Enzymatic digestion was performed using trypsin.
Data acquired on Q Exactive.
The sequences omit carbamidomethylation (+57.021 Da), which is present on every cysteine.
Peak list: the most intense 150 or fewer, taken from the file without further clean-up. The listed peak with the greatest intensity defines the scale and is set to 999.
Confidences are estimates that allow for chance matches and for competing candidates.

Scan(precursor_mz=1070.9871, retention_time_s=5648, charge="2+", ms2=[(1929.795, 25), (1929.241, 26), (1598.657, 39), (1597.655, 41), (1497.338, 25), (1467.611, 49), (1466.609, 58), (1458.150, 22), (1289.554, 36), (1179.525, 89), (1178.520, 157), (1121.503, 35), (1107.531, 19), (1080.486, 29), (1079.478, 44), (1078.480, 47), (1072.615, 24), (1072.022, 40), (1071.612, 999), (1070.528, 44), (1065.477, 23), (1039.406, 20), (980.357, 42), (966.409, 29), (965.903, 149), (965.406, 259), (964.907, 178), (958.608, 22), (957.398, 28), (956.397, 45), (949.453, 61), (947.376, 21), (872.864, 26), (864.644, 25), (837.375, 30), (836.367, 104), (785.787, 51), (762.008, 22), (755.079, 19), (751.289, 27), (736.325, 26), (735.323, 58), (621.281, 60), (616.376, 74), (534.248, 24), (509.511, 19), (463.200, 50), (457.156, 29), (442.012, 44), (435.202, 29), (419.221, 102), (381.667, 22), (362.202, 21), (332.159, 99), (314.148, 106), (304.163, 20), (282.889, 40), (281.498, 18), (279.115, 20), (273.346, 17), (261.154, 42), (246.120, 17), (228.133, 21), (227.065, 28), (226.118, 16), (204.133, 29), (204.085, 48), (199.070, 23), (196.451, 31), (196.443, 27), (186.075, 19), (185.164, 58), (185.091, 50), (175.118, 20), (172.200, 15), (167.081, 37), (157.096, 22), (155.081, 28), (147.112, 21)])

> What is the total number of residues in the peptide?
The peptide is 21 residues long.

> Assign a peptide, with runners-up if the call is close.
  VIPSFMCQGGDITNSDGTGGK (confidence 99%)

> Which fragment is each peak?
y(1) 147.112
y(2) 204.133
y(3) 261.154
y(4) 362.202
y(5) 419.221
y(6) 534.248
y(7) 621.281
y(8) 735.323
y(9) 836.367
y(10) 949.453
y(12) 1121.503
y(13) 1178.520
y(15) 1466.609
y(16) 1597.655
y(17)^2 872.864
y(19)^2 964.907
y(14)-NH3 1289.554
y(19)-NH3^2 956.397
a(2) 185.164
internal PS-CO 157.096
internal PS-H2O 167.081
internal PS 185.091
internal FM 279.115
internal PSF-H2O 314.148
internal PSF 332.159
internal PSFM 463.200
internal PSFMCQ 751.289
y(8)+i 736.325
y(9)+i 837.375
y(19)^2+i 965.406
y(19)^2+2i 965.903
y(19)^2+3i 966.409
y(13)+i 1179.525
y(15)+i 1467.611
y(16)+i 1598.657

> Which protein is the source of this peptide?
E3 SUMO-protein ligase RanBP2 (RANBP2, A0A671X3V7), residues 2984 to 3004.

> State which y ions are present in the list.
y1, y2, y3, y4, y5, y6, y7, y8, y9, y10, y12, y13, y15, y16, y17 and y19.

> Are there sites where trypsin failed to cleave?
Count: 0.

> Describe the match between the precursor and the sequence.
Calculation gives m/z 1070.9855, hence an error of +1.5 ppm.